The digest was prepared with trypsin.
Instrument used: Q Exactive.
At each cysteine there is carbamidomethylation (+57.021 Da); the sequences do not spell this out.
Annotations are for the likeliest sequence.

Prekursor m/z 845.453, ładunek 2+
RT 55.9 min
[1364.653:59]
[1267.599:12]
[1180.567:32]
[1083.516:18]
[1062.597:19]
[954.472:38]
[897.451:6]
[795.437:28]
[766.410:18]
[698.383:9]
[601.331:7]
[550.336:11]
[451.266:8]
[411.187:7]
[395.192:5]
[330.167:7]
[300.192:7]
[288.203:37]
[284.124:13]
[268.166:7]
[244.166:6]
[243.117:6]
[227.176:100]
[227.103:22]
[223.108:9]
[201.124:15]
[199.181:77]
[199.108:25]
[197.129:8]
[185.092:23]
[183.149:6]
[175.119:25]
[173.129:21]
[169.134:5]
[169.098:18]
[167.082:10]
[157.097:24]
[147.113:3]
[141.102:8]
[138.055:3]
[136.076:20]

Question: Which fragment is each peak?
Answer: y1 +R at 175.119, y2 +L at 288.203, y3 +Y at 451.266, y4 +V at 550.336, y6 +SE at 766.410, y7 +M at 897.451, y8 +G at 954.472, y9 +E at 1083.516, y10 +P at 1180.567, y11 +S at 1267.599, y12 +P at 1364.653, b2 +LL at 227.176, a2 at 199.181, internal-PS-CO at 157.097, internal-PS-H2O at 167.082, internal-VP-CO at 169.134, internal-PS at 185.092, internal-VP at 197.129, internal-PE-CO at 199.108, internal-PE at 227.103, internal-PEG at 284.124, internal-PSPE at 411.187, imm Y at 136.076

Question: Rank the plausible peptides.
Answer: LLVPSPEGMSEVYLR
Certainty: high

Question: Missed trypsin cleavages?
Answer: No missed sites.

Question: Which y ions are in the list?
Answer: y1, y2, y3, y4, y6, y7, y8, y9, y10, y11 and y12.